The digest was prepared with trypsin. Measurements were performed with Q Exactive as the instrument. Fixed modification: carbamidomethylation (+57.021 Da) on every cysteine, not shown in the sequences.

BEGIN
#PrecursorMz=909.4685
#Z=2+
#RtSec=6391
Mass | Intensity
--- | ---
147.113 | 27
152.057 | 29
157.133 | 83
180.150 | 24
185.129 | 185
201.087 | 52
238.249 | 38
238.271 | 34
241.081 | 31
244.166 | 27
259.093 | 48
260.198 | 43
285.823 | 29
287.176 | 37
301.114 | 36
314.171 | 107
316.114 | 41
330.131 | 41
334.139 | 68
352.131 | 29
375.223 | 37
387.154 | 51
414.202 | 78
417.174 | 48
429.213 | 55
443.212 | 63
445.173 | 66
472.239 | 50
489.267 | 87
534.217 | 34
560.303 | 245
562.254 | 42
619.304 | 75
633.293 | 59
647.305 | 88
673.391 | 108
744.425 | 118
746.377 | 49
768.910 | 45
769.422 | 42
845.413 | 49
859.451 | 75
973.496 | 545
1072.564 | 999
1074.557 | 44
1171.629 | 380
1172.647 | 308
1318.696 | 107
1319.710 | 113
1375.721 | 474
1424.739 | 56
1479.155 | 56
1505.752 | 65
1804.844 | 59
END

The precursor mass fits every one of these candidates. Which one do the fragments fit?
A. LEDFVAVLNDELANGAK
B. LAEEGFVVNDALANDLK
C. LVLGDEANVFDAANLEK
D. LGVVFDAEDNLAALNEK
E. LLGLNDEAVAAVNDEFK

LAEEGFVVNDALANDLK, candidate B.

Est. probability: 99%
Labelled peaks: y10+ at 1072.564, y9+ at 973.496, y13+ at 1375.721, y11+ at 1171.629, y5+ at 560.303, b2+ at 185.129, y7+ at 744.425, y12+ iso1 at 1319.710, y6+ at 673.391, y12+ at 1318.696, b3+ at 314.171, b6+ at 647.305, y4+ at 489.267, a2+ at 157.133, y8+ at 859.451, int(EGF) at 334.139, b4+ at 443.212, int(AE) at 201.087, int(AEEG) at 387.154, y4-NH3+ at 472.239, b7+ at 746.377, int(EE) at 259.093, y2+ at 260.198, int(EEG) at 316.114, int(AEE) at 330.131, y3+ at 375.223, int(NDA) at 301.114, int(EE-H2O) at 241.081, y1+ at 147.113